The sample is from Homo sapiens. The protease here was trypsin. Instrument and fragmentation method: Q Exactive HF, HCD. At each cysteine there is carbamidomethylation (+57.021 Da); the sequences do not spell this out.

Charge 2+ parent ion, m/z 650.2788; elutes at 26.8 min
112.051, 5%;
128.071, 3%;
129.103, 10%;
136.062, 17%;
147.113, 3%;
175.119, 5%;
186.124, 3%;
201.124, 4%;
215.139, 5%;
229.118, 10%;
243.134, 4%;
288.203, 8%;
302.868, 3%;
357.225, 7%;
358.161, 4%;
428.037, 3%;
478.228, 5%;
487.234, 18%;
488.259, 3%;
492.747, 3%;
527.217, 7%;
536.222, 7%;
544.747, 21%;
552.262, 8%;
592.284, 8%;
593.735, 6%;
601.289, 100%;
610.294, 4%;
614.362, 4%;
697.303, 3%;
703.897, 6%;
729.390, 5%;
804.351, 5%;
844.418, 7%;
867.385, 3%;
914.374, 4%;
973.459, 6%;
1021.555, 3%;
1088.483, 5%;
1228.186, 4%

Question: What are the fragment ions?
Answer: 175.12 -> y1 +R, 288.20 -> y2 +L, 536.22 -> y8++, 593.74 -> y9++ +D, 229.12 -> b2 +ID, 358.16 -> b3 +E, 357.23 -> y3-H3PO4, 614.36 -> y5-H3PO4, 729.39 -> y6-H3PO4, 844.42 -> y7-H3PO4, 973.46 -> y8-H3PO4, 487.23 -> y8-H3PO4++, 527.22 -> y8-H2O++, 1088.48 -> y9-H3PO4, 544.75 -> y9-H3PO4++, 914.37 -> b8-H3PO4, 201.12 -> a2, 601.29 -> prec-H3PO4++

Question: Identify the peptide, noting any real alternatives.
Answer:
* IDEDDEKS[Phospho]LR, probability 99%